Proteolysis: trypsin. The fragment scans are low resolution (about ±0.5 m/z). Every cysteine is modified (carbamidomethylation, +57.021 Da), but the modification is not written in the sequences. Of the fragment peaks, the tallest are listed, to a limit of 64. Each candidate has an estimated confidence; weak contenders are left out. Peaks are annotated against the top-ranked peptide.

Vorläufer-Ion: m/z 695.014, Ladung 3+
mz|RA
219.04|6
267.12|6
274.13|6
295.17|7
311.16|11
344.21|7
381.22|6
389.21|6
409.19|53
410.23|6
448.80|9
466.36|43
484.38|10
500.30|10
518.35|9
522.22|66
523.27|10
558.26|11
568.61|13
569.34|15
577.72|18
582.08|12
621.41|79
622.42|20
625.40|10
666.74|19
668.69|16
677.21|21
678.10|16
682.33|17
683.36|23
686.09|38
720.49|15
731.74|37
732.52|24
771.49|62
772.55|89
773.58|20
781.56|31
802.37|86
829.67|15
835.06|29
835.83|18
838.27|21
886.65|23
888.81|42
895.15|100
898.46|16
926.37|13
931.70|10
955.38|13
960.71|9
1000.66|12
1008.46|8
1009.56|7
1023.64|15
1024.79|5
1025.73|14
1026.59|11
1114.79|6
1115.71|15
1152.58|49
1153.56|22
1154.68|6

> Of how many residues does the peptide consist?
A total of 17 residues.

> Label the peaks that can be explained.
y4 522.22, y5 621.41, y6 720.49, y8 931.70, y8(2+) 466.36, y15(2+) 895.15, y16(2+) 960.71, b2 295.17, b8 1023.64, b9 1152.58, b10(2+) 625.40, b11(2+) 682.33, b12(2+) 731.74, b13(2+) 781.56, b15(2+) 886.65, b16(2+) 955.38, b13-H2O(2+) 772.55, a2 267.12, a3 381.22, y3 or b3 409.19, y14(2+) or b14(2+) 838.27, y4 isotope 523.27, y5 isotope 622.42, b8 isotope 1024.79, b9 isotope 1153.56

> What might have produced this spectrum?
YMNDEKIEEPNVVLPHR (prob. 99%)